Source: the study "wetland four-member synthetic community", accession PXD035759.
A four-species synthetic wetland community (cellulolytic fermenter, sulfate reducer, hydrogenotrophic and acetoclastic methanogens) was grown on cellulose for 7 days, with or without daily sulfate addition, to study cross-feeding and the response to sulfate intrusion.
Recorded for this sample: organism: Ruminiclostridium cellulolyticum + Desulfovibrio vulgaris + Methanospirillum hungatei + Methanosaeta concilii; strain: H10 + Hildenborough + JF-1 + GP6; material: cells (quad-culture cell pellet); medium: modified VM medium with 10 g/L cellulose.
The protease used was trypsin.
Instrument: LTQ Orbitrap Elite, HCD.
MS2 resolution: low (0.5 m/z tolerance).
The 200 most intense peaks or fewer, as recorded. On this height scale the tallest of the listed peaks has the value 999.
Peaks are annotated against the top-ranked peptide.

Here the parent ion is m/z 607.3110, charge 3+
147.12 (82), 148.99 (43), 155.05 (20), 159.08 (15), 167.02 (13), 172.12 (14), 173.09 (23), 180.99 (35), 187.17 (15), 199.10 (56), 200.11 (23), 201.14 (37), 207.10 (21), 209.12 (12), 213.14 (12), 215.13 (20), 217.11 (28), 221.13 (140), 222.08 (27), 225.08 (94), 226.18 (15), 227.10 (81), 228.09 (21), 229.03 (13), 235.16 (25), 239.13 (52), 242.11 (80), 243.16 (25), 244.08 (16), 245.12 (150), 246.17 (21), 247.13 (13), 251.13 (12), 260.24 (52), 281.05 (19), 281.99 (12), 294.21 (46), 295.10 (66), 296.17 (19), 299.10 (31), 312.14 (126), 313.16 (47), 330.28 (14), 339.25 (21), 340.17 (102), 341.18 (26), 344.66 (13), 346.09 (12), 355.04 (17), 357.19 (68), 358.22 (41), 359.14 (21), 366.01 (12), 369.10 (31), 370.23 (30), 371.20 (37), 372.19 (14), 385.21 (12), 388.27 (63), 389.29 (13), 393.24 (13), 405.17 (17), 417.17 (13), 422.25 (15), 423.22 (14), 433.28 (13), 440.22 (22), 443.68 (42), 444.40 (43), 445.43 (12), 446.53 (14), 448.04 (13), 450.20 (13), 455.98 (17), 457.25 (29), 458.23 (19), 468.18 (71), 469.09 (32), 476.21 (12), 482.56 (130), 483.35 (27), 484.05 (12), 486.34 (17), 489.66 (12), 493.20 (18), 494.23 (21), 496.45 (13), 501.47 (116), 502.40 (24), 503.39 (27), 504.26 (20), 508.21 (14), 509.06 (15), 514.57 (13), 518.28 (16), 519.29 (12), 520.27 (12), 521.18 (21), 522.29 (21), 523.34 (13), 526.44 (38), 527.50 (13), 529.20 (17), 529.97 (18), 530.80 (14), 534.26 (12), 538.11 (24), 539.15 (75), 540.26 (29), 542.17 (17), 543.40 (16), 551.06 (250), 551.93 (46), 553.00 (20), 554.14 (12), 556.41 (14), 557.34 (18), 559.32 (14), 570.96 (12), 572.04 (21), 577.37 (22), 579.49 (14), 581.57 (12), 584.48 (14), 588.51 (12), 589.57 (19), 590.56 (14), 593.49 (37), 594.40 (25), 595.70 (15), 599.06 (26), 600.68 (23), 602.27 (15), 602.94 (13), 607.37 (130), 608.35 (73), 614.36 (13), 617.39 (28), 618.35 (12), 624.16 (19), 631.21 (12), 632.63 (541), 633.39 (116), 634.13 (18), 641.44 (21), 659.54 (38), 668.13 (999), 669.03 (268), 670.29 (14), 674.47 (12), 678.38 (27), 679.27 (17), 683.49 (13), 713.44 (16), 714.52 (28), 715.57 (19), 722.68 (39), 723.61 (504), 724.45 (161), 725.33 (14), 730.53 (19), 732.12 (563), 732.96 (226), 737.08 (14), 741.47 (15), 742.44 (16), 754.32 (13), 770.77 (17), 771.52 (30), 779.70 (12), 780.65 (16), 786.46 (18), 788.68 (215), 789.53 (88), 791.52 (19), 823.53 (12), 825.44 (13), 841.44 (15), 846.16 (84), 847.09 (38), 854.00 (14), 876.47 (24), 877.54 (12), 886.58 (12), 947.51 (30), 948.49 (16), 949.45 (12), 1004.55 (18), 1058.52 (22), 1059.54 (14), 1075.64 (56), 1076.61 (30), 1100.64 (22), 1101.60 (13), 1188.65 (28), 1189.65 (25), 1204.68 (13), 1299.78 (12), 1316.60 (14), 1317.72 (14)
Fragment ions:
mz,ion
147.12,y(1)
217.11,a(2)
227.10,b(2)-H2O
242.11,y(2)-H2O
245.12,b(2)
260.24,y(2)
340.17,b(3)-H2O
388.27,y(3)
389.29,y(3) 13C
501.47,y(8)++
503.39,y(4)
551.06,y(9)++
617.39,y(5)
618.35,y(5) 13C
632.63,y(10)++
668.13,y(11)++
732.12,y(12)++
788.68,y(13)++
846.16,y(14)++
1100.64,y(9)
1101.60,y(9) 13C
Top candidate: EDIQAYVDRINDQLK [high, 99%]
Modified residues: none
Precursor error: -0.0 ppm
Explained intensity: 38%
Bond coverage: 12 of 14
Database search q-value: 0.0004
From protein: Extracellular solute-binding protein family 1 (Ccel_0150, B8I4I4)
Order taken from the database: D8-I10